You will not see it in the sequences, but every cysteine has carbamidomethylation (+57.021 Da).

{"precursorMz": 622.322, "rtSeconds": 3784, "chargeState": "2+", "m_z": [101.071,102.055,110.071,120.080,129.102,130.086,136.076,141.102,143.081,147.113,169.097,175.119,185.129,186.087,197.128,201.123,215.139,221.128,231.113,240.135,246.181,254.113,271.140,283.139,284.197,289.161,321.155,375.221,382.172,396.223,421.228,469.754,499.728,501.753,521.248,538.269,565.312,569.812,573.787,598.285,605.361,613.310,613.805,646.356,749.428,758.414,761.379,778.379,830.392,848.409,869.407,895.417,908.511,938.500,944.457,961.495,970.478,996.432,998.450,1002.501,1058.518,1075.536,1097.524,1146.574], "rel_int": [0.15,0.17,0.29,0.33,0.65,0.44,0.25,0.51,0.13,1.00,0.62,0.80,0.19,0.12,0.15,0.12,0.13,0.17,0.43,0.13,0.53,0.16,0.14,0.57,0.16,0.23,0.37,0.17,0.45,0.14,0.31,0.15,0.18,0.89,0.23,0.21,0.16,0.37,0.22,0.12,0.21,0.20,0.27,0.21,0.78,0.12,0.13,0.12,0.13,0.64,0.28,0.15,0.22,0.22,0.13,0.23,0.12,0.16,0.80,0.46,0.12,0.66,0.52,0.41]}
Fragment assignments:
m/z 147.11: y(1)+
m/z 246.18: y(2)+
m/z 375.22: y(3)+
m/z 646.36: y(5)+
m/z 761.38: y(6)+
m/z 848.41: y(7)+
m/z 961.50: y(8)+
m/z 1075.54: y(9)+
m/z 538.27: y(9)++
m/z 1146.57: y(10)+
m/z 573.79: y(10)++
m/z 169.10: b(2)+
m/z 283.14: b(3)+
m/z 396.22: b(4)+
m/z 598.29: b(6)+
m/z 869.41: b(8)+
m/z 998.45: b(9)+
m/z 499.73: b(9)++
m/z 1097.52: b(10)+
m/z 129.10: y(1)-H2O+
m/z 130.09: y(1)-NH3+
m/z 830.39: y(7)-H2O+
m/z 944.46: y(8)-NH3+
m/z 1058.52: y(9)-NH3+
m/z 141.10: a(2)+
m/z 613.31: prec-H2O++
m/z 613.81: prec-NH3++
m/z 186.09: int. AN
m/z 201.12: int. LS
m/z 102.06: Imm-E
Hits:
1. PANLSDRDEVK, good, 90%
Modifications: none
Chemical formula: C51H86N16O20
Cleavages seen: 9 of 10
Precursor neutral mass: 1242.629 Da
Specificity: one end was not made by the enzyme

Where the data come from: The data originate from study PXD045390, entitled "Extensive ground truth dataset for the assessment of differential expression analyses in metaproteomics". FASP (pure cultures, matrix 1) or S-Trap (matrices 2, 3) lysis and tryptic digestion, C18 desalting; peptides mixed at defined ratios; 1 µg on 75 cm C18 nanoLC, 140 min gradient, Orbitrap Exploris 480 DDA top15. The proteins were cleaved with trypsin. Acquisition: HCD on Orbitrap Exploris 480.